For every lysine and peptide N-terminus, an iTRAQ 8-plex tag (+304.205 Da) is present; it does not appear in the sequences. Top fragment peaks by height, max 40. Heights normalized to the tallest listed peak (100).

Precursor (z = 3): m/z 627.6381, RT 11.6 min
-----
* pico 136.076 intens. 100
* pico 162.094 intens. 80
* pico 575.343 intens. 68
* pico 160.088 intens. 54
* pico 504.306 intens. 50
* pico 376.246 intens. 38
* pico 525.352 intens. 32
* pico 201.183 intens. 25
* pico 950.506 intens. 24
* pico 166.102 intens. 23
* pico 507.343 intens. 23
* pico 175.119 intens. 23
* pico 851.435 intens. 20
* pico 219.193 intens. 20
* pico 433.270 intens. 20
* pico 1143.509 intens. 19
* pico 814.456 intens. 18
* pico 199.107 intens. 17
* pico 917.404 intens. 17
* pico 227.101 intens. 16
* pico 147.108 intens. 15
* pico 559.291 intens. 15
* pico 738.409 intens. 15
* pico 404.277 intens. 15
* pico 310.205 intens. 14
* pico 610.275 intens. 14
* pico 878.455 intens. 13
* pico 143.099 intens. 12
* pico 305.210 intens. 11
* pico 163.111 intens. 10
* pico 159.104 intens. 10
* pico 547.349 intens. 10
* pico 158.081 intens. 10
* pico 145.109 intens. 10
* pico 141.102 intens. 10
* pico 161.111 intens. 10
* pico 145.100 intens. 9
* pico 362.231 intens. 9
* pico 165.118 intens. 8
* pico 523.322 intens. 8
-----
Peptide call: GAAAYPENEDQQQR - confident
Theoretical neutral mass: 1879.8967 Da
Precursor mass error: -2.3 ppm
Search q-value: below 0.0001
Measured neutral mass: 1879.892 Da
Matched peaks: imm Y (136.076); b4 (575.343); b3 (504.306); y1 (175.119); b2 (433.270); y9 (1143.509); y7 (917.404); y4 (559.291); b5 (738.409); whole tag (305.210); a4 (547.349); b1 (362.231)

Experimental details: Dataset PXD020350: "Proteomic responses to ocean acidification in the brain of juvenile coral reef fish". This one is from Acanthochromis polyacanthus. Conditions of this sample: material: whole brain; time: juvenile, 5 weeks old; extract: protein, tryptic peptides, SCX fractionated; mixed channels: control and elevated CO2 (short-term, long-term, inter-generational) for sensitive and tolerant parental phenotypes. The digest was prepared with trypsin. Which instrument? Q Exactive HF.